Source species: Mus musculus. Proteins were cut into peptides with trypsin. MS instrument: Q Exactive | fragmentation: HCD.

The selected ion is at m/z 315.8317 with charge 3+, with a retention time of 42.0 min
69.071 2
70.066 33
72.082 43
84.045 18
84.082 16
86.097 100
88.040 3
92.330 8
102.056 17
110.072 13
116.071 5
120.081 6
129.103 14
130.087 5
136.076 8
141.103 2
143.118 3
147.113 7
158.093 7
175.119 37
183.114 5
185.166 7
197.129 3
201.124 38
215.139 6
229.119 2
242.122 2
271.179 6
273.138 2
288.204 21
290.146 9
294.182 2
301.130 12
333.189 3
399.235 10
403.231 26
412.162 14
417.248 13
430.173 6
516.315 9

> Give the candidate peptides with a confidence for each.
HYEVEIR
Confidence: 98%
Lower-ranked matches: none found

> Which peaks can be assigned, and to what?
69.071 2 ?
70.066 33 ?
72.082 43 imm. V
84.045 18 imm. E-H2O
84.082 16 ?
86.097 100 imm. L/I
88.040 3 ?
92.330 8 ?
102.056 17 imm. E
110.072 13 imm. H
116.071 5 ?
120.081 6 ?
129.103 14 ?
130.087 5 ?
136.076 8 imm. Y
141.103 2 ?
143.118 3 ?
147.113 7 ?
158.093 7 y1-NH3
175.119 37 y1
183.114 5 ?
185.166 7 ?
197.129 3 ?
201.124 38 internal EV-CO
215.139 6 ?
229.119 2 internal EV
242.122 2 ?
271.179 6 y2-NH3
273.138 2 a2
288.204 21 y2
290.146 9 ?
294.182 2 ?
301.130 12 b2
333.189 3 ?
399.235 10 y3-H2O
403.231 26 ?
412.162 14 b3-H2O
417.248 13 y3
430.173 6 b3
516.315 9 y4

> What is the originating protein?
Very-long-chain enoyl-CoA reductase (Tecr, Q9CY27), residues 3 to 9.

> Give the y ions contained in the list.
y1, y2, y3 and y4.

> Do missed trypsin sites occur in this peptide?
It has none.

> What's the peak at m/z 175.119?
What appears at m/z 175.119 is y1, namely the last residue (R), charge 1+.